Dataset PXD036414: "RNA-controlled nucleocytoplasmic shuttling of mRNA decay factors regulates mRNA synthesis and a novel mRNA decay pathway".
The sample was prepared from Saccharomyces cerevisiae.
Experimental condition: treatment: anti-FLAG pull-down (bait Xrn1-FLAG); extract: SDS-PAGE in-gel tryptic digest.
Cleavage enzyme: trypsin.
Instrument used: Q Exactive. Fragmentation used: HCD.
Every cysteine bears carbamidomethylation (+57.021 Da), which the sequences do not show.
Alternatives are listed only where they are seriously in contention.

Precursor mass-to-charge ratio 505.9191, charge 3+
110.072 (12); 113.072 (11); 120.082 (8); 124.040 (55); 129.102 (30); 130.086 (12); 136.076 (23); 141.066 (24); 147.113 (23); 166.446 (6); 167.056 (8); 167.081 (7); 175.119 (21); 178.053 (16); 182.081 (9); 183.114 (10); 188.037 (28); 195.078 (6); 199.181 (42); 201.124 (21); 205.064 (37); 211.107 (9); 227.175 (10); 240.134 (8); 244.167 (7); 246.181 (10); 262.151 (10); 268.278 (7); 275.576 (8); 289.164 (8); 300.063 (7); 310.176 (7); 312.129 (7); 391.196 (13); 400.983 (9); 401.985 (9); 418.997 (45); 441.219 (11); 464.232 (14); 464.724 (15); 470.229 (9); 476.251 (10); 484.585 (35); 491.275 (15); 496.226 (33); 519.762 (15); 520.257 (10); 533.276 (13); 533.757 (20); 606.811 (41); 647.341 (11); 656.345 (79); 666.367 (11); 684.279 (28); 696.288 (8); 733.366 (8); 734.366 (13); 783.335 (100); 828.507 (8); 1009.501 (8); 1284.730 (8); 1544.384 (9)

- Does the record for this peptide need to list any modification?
  Yes. Modification(s): oxidation on M2.

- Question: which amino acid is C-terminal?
  Residue: lysine (K).

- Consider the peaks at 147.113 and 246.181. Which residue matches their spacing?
  Here the gap is 99.068, a match for valine (V) with its residue mass of 99.068.

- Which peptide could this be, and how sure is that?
  GM[Oxidation]VFNREPEGHVK (99%)

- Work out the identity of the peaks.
  110.072 [immonium H], 120.082 [immonium F], 129.102 [y1-H2O], 130.086 [y1-NH3], 141.066 [b2-CH4SO], 147.113 [y1], 205.064 [b2], 240.134 [b3-CH4SO], 246.181 [y2], 476.251 [y8^2], 484.585 [p-CH4SO^3], 533.276 [y9^2], 606.811 [y10^2], 647.341 [y11-H2O^2], 656.345 [y11^2]

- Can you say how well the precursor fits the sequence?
  From the calculated m/z, 505.9173, an error of +3.6 ppm follows.

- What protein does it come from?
  T-complex protein 1 subunit theta (CCT8, P47079), residues 225 to 237.